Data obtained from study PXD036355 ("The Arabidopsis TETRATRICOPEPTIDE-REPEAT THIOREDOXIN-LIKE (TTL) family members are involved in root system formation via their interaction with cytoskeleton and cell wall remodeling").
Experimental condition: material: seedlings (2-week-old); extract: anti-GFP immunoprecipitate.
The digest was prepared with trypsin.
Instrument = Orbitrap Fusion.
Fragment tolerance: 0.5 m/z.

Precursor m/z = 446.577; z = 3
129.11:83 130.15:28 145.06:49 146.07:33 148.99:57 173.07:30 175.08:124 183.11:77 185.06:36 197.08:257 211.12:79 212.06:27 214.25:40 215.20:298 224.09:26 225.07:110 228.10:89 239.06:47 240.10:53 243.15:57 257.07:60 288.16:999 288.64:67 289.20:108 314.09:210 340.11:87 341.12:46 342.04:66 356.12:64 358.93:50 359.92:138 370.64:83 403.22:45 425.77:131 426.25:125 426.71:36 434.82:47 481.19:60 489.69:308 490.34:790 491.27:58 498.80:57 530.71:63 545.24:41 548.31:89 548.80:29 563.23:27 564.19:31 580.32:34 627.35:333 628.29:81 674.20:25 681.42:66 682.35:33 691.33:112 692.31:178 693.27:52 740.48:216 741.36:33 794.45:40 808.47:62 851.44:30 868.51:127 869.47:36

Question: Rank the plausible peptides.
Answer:
- ELVQQIHSDIR	near certain

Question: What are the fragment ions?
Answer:
175.08,y_1
215.20,a_2
225.07,b_2-H2O
243.15,b_2
288.16,y_2
314.09,y_5^2
370.64,y_6^2
403.22,y_3
425.77,y_7-H2O^2
434.82,y_7^2
489.69,y_8-H2O^2
490.34,y_4
491.27,y_4 isotope
498.80,y_8^2
548.31,y_9^2
580.32,b_5-H2O
627.35,y_5
628.29,y_5 isotope
740.48,y_6
741.36,y_6 isotope
868.51,y_7
869.47,y_7 isotope